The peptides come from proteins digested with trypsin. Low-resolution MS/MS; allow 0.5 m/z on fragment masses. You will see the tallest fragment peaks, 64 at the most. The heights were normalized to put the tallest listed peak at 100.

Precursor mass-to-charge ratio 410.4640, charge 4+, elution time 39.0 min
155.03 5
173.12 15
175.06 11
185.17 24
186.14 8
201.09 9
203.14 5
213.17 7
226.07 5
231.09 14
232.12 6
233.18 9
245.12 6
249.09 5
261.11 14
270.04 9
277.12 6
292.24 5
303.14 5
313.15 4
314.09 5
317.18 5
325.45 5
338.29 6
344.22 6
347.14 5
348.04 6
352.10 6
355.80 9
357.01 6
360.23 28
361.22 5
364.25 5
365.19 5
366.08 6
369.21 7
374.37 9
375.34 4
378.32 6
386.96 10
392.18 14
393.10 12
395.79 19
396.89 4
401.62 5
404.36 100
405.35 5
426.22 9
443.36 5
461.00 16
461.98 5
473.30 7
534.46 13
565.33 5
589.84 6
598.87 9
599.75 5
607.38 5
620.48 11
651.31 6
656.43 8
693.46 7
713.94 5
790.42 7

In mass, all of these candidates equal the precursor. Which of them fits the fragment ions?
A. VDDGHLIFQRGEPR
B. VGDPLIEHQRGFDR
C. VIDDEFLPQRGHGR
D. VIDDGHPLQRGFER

The answer is C. Matched b and y ions by option: 5 for A, 5 for B, 17 for C and 9 for D.

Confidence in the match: 0.99
Labelled peaks:
m/z 175.06: y1
m/z 369.21: y3
m/z 426.22: y4
m/z 355.80: y6 2+
m/z 404.36: y7 2+
m/z 270.04: y7 3+
m/z 461.00: y8 2+
m/z 534.46: y9 2+
m/z 656.43: y11 2+
m/z 713.94: y12 2+
m/z 213.17: b2
m/z 443.36: b4
m/z 185.17: a2 or y3 2+